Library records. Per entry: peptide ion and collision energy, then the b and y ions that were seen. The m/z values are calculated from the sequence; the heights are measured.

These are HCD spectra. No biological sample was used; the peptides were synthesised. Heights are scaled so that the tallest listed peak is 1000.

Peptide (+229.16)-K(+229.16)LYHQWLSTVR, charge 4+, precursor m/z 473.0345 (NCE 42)
```
Mz 175.119 | y 710 | annotation y1+
Mz 274.187 | y 110 | annotation y2+
Mz 294.218 | y 370 | annotation b1++
Mz 334.216 | y 40 | annotation b4+++
Mz 350.760 | y 620 | annotation b2++
Mz 375.235 | y 120 | annotation y3+
Mz 376.903 | y 80 | annotation b5+++
Mz 432.291 | y 1000 | annotation b3++
Mz 445.248 | y 60 | annotation y7++
Mz 462.267 | y 590 | annotation y4+
Mz 500.821 | y 490 | annotation b4++
Mz 564.850 | y 150 | annotation b5++
Mz 575.351 | y 490 | annotation y5+
Mz 587.428 | y 200 | annotation b1+
Mz 700.512 | y 100 | annotation b2+
Mz 761.430 | y 190 | annotation y6+
Mz 863.576 | y 100 | annotation b3+
Mz 889.489 | y 20 | annotation y7+
```

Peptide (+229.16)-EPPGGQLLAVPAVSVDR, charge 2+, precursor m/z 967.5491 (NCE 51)
```
Mz 175.119 | y 1000 | annotation y1+
Mz 290.146 | y 80 | annotation y2+
Mz 359.213 | y 470 | annotation b1+
Mz 389.214 | y 60 | annotation y3+
Mz 456.266 | y 200 | annotation b2+
Mz 476.246 | y 90 | annotation y4+
Mz 575.315 | y 40 | annotation y5+
Mz 610.340 | y 80 | annotation b4+
Mz 646.352 | y 60 | annotation y6+
Mz 667.361 | y 80 | annotation b5+
Mz 743.405 | y 160 | annotation y7+
Mz 795.420 | y 200 | annotation b6+
Mz 842.473 | y 40 | annotation y8+
Mz 908.504 | y 40 | annotation b7+
Mz 913.510 | y 50 | annotation y9+
Mz 1026.594 | y 30 | annotation y10+
Mz 1139.678 | y 10 | annotation y11+
```

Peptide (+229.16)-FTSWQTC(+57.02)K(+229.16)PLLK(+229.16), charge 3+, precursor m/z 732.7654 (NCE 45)
```
Mz 350.252 | y 50 | annotation y4++
Mz 376.276 | y 770 | annotation y1+
Mz 377.239 | y 610 | annotation b1+
Mz 478.286 | y 430 | annotation b2+
Mz 489.360 | y 460 | annotation y2+
Mz 528.881 | y 40 | annotation y5++
Mz 565.318 | y 630 | annotation b3+
Mz 602.444 | y 140 | annotation y3+
Mz 608.896 | y 30 | annotation y6++
Mz 659.420 | y 30 | annotation y7++
Mz 699.497 | y 1000 | annotation y4+
Mz 749.400 | y 70 | annotation b8++
Mz 751.398 | y 290 | annotation b4+
Mz 854.468 | y 20 | annotation b10++
Mz 879.456 | y 370 | annotation b5+
Mz 980.504 | y 140 | annotation b6+
Mz 1056.755 | y 40 | annotation y5+
Mz 1140.535 | y 120 | annotation b7+
Mz 1216.785 | y 20 | annotation y6+
Mz 1317.833 | y 30 | annotation y7+
```

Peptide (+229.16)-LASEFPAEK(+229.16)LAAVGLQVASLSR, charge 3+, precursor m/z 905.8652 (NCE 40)
```
Mz 175.119 | y 380 | annotation y1+
Mz 262.151 | y 90 | annotation y2+
Mz 343.254 | y 770 | annotation b1+
Mz 375.235 | y 60 | annotation y3+
Mz 414.291 | y 470 | annotation b2+
Mz 462.267 | y 130 | annotation y4+
Mz 501.323 | y 310 | annotation b3+
Mz 515.306 | y 20 | annotation y10++
Mz 533.304 | y 170 | annotation y5+
Mz 630.366 | y 1000 | annotation b4+
Mz 632.373 | y 130 | annotation y6+
Mz 716.416 | y 600 | annotation b9++
Mz 760.431 | y 180 | annotation y7+
Mz 772.958 | y 350 | annotation b10++
Mz 777.434 | y 790 | annotation b5+
Mz 808.477 | y 530 | annotation b11++
Mz 821.514 | y 260 | annotation y14++
Mz 843.995 | y 510 | annotation b12++
Mz 873.515 | y 110 | annotation y8+
Mz 874.487 | y 80 | annotation b6+
Mz 886.036 | y 130 | annotation y15++
Mz 893.529 | y 280 | annotation b13++
Mz 921.554 | y 70 | annotation y16++
Mz 922.040 | y 430 | annotation b14++
Mz 930.537 | y 640 | annotation y9+
Mz 945.524 | y 150 | annotation b7+
Mz 970.081 | y 500 | annotation y17++
Mz 978.582 | y 180 | annotation b15++
Mz 1029.605 | y 400 | annotation y10+
Mz 1042.611 | y 190 | annotation b16++
Mz 1043.615 | y 220 | annotation y18++
Mz 1074.567 | y 190 | annotation b8+
Mz 1092.146 | y 40 | annotation b17++
Mz 1100.642 | y 540 | annotation y11+
Mz 1108.136 | y 50 | annotation y19++
Mz 1127.664 | y 40 | annotation b18++
Mz 1151.652 | y 140 | annotation y20++
Mz 1171.679 | y 710 | annotation y12+
Mz 1187.171 | y 190 | annotation y21++
Mz 1284.763 | y 430 | annotation y13+
Mz 1642.021 | y 70 | annotation y14+
Mz 1686.983 | y 30 | annotation b12+
Mz 1771.064 | y 30 | annotation y15+
Mz 1786.052 | y 30 | annotation b13+
Mz 1842.101 | y 30 | annotation y16+
Mz 1843.073 | y 40 | annotation b14+
Mz 1939.154 | y 70 | annotation y17+
```

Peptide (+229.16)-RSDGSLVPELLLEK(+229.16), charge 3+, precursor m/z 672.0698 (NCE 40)
```
Mz 294.669 | y 230 | annotation b3++
Mz 309.705 | y 10 | annotation y3++
Mz 323.180 | y 40 | annotation b4++
Mz 366.696 | y 350 | annotation b5++
Mz 376.276 | y 730 | annotation y1+
Mz 386.271 | y 60 | annotation b1+
Mz 423.238 | y 540 | annotation b6++
Mz 472.772 | y 490 | annotation b7++
Mz 487.310 | y 110 | annotation y6++
Mz 505.318 | y 980 | annotation y2+
Mz 521.298 | y 100 | annotation b8++
Mz 585.819 | y 480 | annotation b9++
Mz 588.330 | y 260 | annotation b3+
Mz 618.402 | y 1000 | annotation y3+
Mz 642.361 | y 110 | annotation b10++
Mz 645.352 | y 30 | annotation b4+
Mz 698.904 | y 20 | annotation b11++
Mz 731.486 | y 540 | annotation y4+
Mz 732.384 | y 170 | annotation b5+
Mz 844.570 | y 230 | annotation y5+
Mz 845.468 | y 550 | annotation b6+
Mz 944.536 | y 430 | annotation b7+
Mz 973.613 | y 110 | annotation y6+
Mz 1070.666 | y 260 | annotation y7+
Mz 1170.632 | y 250 | annotation b9+
Mz 1283.716 | y 40 | annotation b10+
```

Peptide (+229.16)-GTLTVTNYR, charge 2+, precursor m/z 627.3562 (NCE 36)
```
Mz 175.119 | y 720 | annotation y1+
Mz 287.192 | y 200 | annotation b1+
Mz 338.182 | y 150 | annotation y2+
Mz 388.239 | y 240 | annotation b2+
Mz 452.225 | y 110 | annotation y3+
Mz 501.323 | y 370 | annotation b3+
Mz 553.273 | y 70 | annotation y4+
Mz 602.371 | y 1000 | annotation b4+
Mz 652.341 | y 120 | annotation y5+
Mz 701.440 | y 760 | annotation b5+
Mz 753.389 | y 280 | annotation y6+
Mz 802.487 | y 380 | annotation b6+
Mz 866.473 | y 250 | annotation y7+
Mz 916.530 | y 540 | annotation b7+
Mz 967.521 | y 140 | annotation y8+
Mz 1079.593 | y 230 | annotation b8+
```

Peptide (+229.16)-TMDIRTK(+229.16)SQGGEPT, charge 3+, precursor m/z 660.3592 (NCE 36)
```
Mz 120.066 | y 10 | annotation y1+
Mz 217.118 | y 400 | annotation y2+
Mz 331.218 | y 40 | annotation b1+
Mz 462.258 | y 30 | annotation b2+
Mz 577.285 | y 1000 | annotation b3+
Mz 645.354 | y 30 | annotation y10++
Mz 690.369 | y 10 | annotation b4+
Mz 701.896 | y 990 | annotation y11++
Mz 788.948 | y 10 | annotation b10++
Mz 817.458 | y 30 | annotation b11++
Mz 824.930 | y 10 | annotation y13++
Mz 881.980 | y 130 | annotation b12++
Mz 1133.600 | y 10 | annotation y9+
```

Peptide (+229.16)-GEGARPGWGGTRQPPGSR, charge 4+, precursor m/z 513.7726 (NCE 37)
```
Mz 175.119 | y 230 | annotation y1+
Mz 208.616 | y 30 | annotation y4++
Mz 257.143 | y 140 | annotation y5++
Mz 262.151 | y 10 | annotation y2+
Mz 287.192 | y 30 | annotation b1+
Mz 319.172 | y 50 | annotation y3+
Mz 338.181 | y 20 | annotation y10+++
Mz 350.701 | y 470 | annotation b5++
Mz 400.207 | y 10 | annotation y11+++
Mz 416.225 | y 460 | annotation y4+
Mz 427.738 | y 30 | annotation b7++
Mz 449.746 | y 10 | annotation y8++
Mz 451.565 | y 120 | annotation y13+++
Mz 471.251 | y 500 | annotation b12+++
Mz 473.256 | y 190 | annotation b3+
Mz 478.257 | y 40 | annotation y9++
Mz 506.768 | y 340 | annotation y10++
Mz 513.278 | y 660 | annotation y5+
Mz 513.937 | y 310 | annotation b13+++
Mz 520.777 | y 50 | annotation b8++
Mz 527.278 | y 10 | annotation y15+++
Mz 544.293 | y 190 | annotation b4+
Mz 546.288 | y 300 | annotation b14+++
Mz 549.288 | y 110 | annotation b9++
Mz 577.799 | y 180 | annotation b10++
Mz 578.639 | y 10 | annotation b15+++
Mz 589.300 | y 30 | annotation y17+++
Mz 597.646 | y 160 | annotation b16+++
Mz 599.807 | y 160 | annotation y11++
Mz 626.657 | y 260 | annotation b17+++
Mz 628.323 | y 470 | annotation b11++
Mz 641.337 | y 200 | annotation y6+
Mz 676.845 | y 1000 | annotation y13++
Mz 700.394 | y 10 | annotation b5+
Mz 706.373 | y 130 | annotation b12++
```

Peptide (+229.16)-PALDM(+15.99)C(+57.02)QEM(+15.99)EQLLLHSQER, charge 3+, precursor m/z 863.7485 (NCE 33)
```
Mz 175.119 | y 364 | annotation y1+
Mz 328.659 | y 273 | annotation y5++
Mz 398.260 | y 182 | annotation b2+
Mz 432.220 | y 91 | annotation y3+
Mz 511.344 | y 364 | annotation b3+
Mz 519.252 | y 818 | annotation y4+
Mz 562.315 | y 91 | annotation y9++
Mz 626.371 | y 636 | annotation b4+
Mz 656.311 | y 1000 | annotation y5+
Mz 769.395 | y 909 | annotation y6+
Mz 773.406 | y 455 | annotation b5+
Mz 882.479 | y 636 | annotation y7+
Mz 933.437 | y 182 | annotation b6+
Mz 995.563 | y 455 | annotation y8+
Mz 1061.496 | y 273 | annotation b7+
Mz 1123.622 | y 182 | annotation y9+
Mz 1190.538 | y 273 | annotation b8+
Mz 1252.664 | y 91 | annotation y10+
```

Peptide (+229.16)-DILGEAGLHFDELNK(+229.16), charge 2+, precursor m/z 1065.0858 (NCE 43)
```
Mz 345.197 | y 1000 | annotation b1+
Mz 376.276 | y 210 | annotation y1+
Mz 458.281 | y 420 | annotation b2+
Mz 490.319 | y 200 | annotation y2+
Mz 568.319 | y 20 | annotation b9++
Mz 571.365 | y 220 | annotation b3+
Mz 603.403 | y 100 | annotation y3+
Mz 628.387 | y 180 | annotation b4+
Mz 732.445 | y 100 | annotation y4+
Mz 757.429 | y 250 | annotation b5+
Mz 828.466 | y 120 | annotation b6+
Mz 847.472 | y 60 | annotation y5+
Mz 885.488 | y 310 | annotation b7+
Mz 994.541 | y 70 | annotation y6+
Mz 998.572 | y 100 | annotation b8+
Mz 1131.600 | y 50 | annotation y7+
```